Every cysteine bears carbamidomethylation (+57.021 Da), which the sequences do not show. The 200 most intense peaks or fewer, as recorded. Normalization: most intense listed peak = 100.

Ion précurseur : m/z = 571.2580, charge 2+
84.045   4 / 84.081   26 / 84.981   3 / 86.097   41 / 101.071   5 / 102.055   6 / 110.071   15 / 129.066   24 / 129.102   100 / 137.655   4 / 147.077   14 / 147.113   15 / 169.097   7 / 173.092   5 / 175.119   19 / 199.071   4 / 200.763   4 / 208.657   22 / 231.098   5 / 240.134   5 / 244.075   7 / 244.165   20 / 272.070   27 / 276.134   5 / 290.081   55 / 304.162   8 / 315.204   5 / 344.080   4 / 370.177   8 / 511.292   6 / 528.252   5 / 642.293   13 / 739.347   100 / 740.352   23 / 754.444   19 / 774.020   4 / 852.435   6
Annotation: 175.119 = y1 +R | 304.162 = y2 +E | 528.252 = y4 +SH | 642.293 = y5 +N | 739.347 = y6 +P | 370.177 = y6^2 | 852.435 = y7 +I | 290.081 = b2 +EC | 272.070 = b2-H2O | 102.055 = a1 | 84.045 = immonium E-H2O | 86.097 = immonium L/I | 110.071 = immonium H | 740.352 = y6+i
Proposed sequence: ECIPNSHER
How sure: 99%
PTMs: only the fixed ones
Calculated mass: 1140.4982 Da
Precursor error: +2.8 ppm
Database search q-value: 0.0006

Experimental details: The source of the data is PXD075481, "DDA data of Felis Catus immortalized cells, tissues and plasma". The biological material was derived from Felis catus. Tissue homogenized in 8 M urea, reduced (TCEP), alkylated (iodoacetamide), trypsin digested, C18 cleaned; nanoLC DDA on Q Exactive HF, mostly 4 h gradients, three replicate runs per tissue. Protein cleavage by trypsin. Acquisition: HCD on Q Exactive HF.